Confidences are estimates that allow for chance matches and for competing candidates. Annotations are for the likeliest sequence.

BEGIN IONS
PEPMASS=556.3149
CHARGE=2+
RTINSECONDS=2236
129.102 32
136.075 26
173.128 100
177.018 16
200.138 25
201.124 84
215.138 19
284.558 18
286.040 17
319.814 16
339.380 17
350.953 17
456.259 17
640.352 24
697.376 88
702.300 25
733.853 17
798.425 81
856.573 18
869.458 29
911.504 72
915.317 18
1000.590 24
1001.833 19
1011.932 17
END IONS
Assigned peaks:
mz,ion
640.352,y6
697.376,y7
798.425,y8
911.504,y9
456.259,y9(2+)
201.124,b2
173.128,a2
215.138,internal LT
Candidate sequences:
1. TVLTGASGHLR: 90%
Mods: none; Molecular formula: C47H82N16O15; Precursor mass error: +0.6 ppm; Cleavages seen: 4 of 10; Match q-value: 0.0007; From protein: Complement C3 (C3, P01027); Position in protein: 75-85; Organism: Mus musculus; Precursor neutral mass: 1110.615 Da; Order not fixed by the main ion series: T1-V2, A6-R11

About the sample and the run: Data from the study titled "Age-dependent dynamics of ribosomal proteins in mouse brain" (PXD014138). The sample was sourced from Mus musculus. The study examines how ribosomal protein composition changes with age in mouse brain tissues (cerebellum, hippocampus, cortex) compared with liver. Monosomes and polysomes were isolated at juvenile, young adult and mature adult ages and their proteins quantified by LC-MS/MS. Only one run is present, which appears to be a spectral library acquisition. Ribosome-enriched fractions briefly run into 1D SDS gel, reduced (DTT), alkylated (iodoacetamide), in-gel trypsin digested; nano-LC on 500 mm x 75 µm C18 column (Ultimate 3000) with Orbitrap Fusion, DDA and DIA acquisition. Sample details: strain: CD-1 IGS. enzyme=trypsin. Instrument: Orbitrap Fusion.